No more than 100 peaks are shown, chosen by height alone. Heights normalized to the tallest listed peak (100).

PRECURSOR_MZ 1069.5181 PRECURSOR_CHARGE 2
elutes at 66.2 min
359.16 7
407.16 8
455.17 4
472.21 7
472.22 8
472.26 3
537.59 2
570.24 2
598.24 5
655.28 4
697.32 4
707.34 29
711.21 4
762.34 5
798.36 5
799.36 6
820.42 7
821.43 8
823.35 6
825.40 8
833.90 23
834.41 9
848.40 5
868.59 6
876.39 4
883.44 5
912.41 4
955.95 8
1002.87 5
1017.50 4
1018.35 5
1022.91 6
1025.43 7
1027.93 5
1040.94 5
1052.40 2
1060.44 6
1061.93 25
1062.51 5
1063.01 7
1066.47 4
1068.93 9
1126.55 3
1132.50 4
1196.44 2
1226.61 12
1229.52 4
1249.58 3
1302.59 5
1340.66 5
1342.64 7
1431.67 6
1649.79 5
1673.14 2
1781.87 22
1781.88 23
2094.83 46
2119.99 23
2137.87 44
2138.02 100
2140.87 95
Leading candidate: EVENPQTNTSFALSDNMLK 90%
Monoisotopic mass: 2136.9997 Da
Error: +10.2 ppm
Explained intensity: 33%
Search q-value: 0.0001
Source protein: Membrane fusion protein, cobalt-zinc-cadmium efflux system (SAMN05444388_1217, A0A1M5VXF2)
Position in protein: 22-40
Organism: Flavobacterium johnsoniae
Observed mass: 2137.022 Da
Stretches of unproven order: E1-N4, P5-Q6, T9-A12, S14-K19
Peak labels: 707.34 is y6+; 820.42 is y7+; 1226.61 is y11+; 1340.66 is y12+; 833.90 is y15++; 472.21 is b4+; 697.32 is b6+; 798.36 is b7+; 912.41 is b8+; 1431.67 is b13+; 1649.79 is y15-NH3+; 825.40 is y15-NH3++; 455.17 is b4-NH3+; 1229.52 is b11-H2O+; 2138.02 is precursor+; 834.41 is y15++ isotope

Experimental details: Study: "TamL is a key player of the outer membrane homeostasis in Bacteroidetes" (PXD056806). The sample derives from Flavobacterium johnsoniae. The enzyme used for digestion was trypsin. The data come from timsTOF Pro.